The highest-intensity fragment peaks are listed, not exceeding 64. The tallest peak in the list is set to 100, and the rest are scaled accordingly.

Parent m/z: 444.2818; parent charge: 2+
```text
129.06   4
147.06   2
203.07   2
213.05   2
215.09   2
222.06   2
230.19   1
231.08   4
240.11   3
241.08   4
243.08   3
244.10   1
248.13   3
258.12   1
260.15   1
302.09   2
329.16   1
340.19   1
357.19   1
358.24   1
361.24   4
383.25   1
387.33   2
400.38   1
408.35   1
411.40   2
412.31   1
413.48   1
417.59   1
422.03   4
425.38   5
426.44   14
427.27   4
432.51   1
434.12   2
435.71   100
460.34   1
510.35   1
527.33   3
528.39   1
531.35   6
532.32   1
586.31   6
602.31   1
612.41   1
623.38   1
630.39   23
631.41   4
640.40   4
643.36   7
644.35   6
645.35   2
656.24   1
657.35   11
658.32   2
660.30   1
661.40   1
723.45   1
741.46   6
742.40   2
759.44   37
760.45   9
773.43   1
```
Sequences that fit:
  KEVAVLTK, probability 99%
Elemental formula: C40H74N10O12
Calculated mass: 886.5488 Da
Mass error: +0.3 ppm
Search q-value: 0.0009
Ions assigned:
```text
129.06   4 y_1-H2O
147.06   2 ?
203.07   2 ?
213.05   2 ?
215.09   2 ?
222.06   2 ?
230.19   1 ?
231.08   4 y_2-NH3
240.11   3 b_2-H2O
241.08   4 b_2-NH3
243.08   3 ?
244.10   1 ?
248.13   3 y_2
258.12   1 ?
260.15   1 ?
302.09   2 ?
329.16   1 ?
340.19   1 ?
357.19   1 ?
358.24   1 ?
361.24   4 y_3
383.25   1 ?
387.33   2 ?
400.38   1 ?
408.35   1 ?
411.40   2 ?
412.31   1 ?
413.48   1 ?
417.59   1 ?
422.03   4 ?
425.38   5 ?
426.44   14 ?
427.27   4 ?
432.51   1 ?
434.12   2 ?
435.71   100 prec-H2O++
460.34   1 ?
510.35   1 ?
527.33   3 b_5
528.39   1 b_5 13C
531.35   6 y_5
532.32   1 y_5 13C
586.31   6 ?
602.31   1 ?
612.41   1 ?
623.38   1 ?
630.39   23 y_6
631.41   4 y_6 13C
640.40   4 b_6
643.36   7 ?
644.35   6 ?
645.35   2 ?
656.24   1 ?
657.35   11 ?
658.32   2 ?
660.30   1 ?
661.40   1 ?
723.45   1 ?
741.46   6 ?
742.40   2 ?
759.44   37 y_7
760.45   9 y_7 13C
773.43   1 ?
```

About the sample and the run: Protease used: trypsin. Instrument and fragmentation method: LTQ Orbitrap Velos, CID. Fragments were measured at unit resolution, so match them within 0.5 m/z.